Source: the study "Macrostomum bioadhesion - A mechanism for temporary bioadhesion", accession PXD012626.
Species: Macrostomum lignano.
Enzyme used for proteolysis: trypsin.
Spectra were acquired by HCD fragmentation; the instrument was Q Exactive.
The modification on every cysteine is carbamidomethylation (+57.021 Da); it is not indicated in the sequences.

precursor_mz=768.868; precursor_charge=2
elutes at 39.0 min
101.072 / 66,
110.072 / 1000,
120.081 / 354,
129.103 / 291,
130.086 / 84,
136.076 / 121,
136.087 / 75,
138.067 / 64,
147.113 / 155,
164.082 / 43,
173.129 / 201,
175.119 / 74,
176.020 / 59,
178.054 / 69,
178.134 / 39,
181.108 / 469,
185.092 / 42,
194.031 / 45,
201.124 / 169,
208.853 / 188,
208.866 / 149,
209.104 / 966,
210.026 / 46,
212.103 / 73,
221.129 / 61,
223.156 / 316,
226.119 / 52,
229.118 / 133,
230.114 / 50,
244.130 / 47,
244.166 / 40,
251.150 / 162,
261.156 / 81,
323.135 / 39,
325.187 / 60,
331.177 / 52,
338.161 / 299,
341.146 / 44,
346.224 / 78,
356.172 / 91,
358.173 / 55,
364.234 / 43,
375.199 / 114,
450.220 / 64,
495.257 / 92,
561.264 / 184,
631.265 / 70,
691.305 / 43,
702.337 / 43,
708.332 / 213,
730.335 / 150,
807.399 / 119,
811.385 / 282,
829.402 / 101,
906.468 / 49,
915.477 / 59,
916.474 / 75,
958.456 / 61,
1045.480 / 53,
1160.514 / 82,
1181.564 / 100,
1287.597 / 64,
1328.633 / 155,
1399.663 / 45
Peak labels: 110.072 is H immonium, 120.081 is F immonium, 129.103 is y1-H2O+, 130.086 is y1-NH3+, 147.113 is y1+, 181.108 is a2+, 209.104 is b2+, 244.130 is y2-NH3+, 261.156 is y2+, 338.161 is b3-H2O+, 356.172 is b3+, 358.173 is y3-NH3+, 375.199 is y3+, 561.264 is y5+, 631.265 is b6+, 691.305 is y6-NH3+, 702.337 is a7+, 708.332 is y6+, 730.335 is b7+, 807.399 is y7+, 829.402 is b8+, 906.468 is y8+, 958.456 is b9-H2O+, 1181.564 is y11+, 1328.633 is y12+, 1399.663 is y13+
Candidate: HAFGSMVVFGENNK, 99%
Mods: none
Calculated mass: 1535.7191 Da
Share of listed intensity explained: 61%
Cleavages seen: 10 of 13
Residues whose order the peaks leave open: G4-M6, G10-E11